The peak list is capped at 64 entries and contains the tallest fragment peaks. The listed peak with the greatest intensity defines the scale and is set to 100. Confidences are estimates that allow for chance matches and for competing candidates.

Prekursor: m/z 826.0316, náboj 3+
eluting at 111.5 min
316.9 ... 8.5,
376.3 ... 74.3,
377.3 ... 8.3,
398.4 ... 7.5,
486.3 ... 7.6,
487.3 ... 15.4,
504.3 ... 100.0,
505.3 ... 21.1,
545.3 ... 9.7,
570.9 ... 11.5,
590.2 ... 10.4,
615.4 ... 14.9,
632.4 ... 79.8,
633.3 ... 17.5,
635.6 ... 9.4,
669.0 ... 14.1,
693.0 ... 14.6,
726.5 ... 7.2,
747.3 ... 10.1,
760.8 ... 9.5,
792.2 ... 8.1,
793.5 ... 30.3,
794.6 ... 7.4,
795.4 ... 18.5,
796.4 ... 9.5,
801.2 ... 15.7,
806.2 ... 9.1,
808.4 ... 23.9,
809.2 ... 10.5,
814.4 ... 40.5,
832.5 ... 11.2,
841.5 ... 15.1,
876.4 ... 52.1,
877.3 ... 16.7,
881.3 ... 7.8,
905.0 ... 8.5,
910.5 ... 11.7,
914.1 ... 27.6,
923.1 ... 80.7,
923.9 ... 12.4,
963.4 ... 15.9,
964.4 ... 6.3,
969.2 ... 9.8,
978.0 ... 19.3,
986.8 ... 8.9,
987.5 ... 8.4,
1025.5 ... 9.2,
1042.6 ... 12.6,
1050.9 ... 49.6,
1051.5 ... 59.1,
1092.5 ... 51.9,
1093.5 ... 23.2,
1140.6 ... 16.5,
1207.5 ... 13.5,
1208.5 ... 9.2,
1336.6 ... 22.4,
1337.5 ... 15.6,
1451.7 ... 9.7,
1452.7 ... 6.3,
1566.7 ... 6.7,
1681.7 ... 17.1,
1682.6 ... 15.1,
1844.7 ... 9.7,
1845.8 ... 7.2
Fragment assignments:
* 316.9 = y3++ or b4++
* 376.3 = y1
* 377.3 = y1 M+1
* 398.4 = y4++
* 486.3 = y2-H2O
* 487.3 = y2-NH3
* 504.3 = y2
* 505.3 = y2 M+1
* 545.3 = b3
* 570.9 = y7++
* 615.4 = y3-NH3 or b4-NH3
* 632.4 = y3 or b4
* 635.6 = y8++
* 669.0 = b10++
* 693.0 = y9++
* 726.5 = b11++
* 747.3 = b5
* 795.4 = y4
* 796.4 = y4 M+1
* 801.2 = y11++
* 832.5 = b13-H2O++
* 841.5 = b13++
* 876.4 = b6
* 877.3 = b6 M+1
* 910.5 = y5
* 914.1 = b14-H2O++ or y13-H2O++
* 923.1 = y13++ or b14++
* 963.4 = b7
* 964.4 = b7 M+1
* 978.0 = b15-H2O++
* 986.8 = b15++
* 1025.5 = y6
* 1050.9 = b16++
* 1092.5 = b8
* 1093.5 = b8 M+1
* 1140.6 = y7
* 1207.5 = b9
* 1208.5 = b9 M+1
* 1336.6 = b10
* 1337.5 = b10 M+1
* 1451.7 = b11
* 1452.7 = b11 M+1
* 1566.7 = b12
* 1681.7 = b13
* 1682.6 = b13 M+1
* 1844.7 = y13 or b14
Putative IDs:
1) (tmt)-SLDSDESEDEDDDYQQK(tmt): 99%
Formula: C95[13C]8H156N22[15N]2O46; Calculated monoisotopic mass: 2475.0815 Da; Precursor error: -3.4 ppm; Matched intensity: 77%; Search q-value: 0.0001; Precursor neutral mass: 2475.073 Da

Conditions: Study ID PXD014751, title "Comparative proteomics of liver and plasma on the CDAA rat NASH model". The sample originates from Rattus norvegicus. Rats were fed a choline-deficient L-amino acid-defined (CDAA) diet with cholesterol to induce NASH or a choline-supplemented (CSAA) control diet, and liver and plasma were profiled by TMT proteomics at 12 weeks to find fibrosis-predictive plasma biomarkers. Healthy and diseased animals were distributed equally across TMT plexes, and the results were integrated with liver RNA-Seq and histology. The sample: strain: Han Wistar (RjHan:WI); time: 12 weeks on diet; diet: CDAA and CSAA animals mixed in one TMT plex. The peptides come from proteins digested with trypsin. How were the spectra acquired? On Orbitrap Fusion Lumos, using CID. Low-resolution MS/MS; allow 0.5 m/z on fragment masses.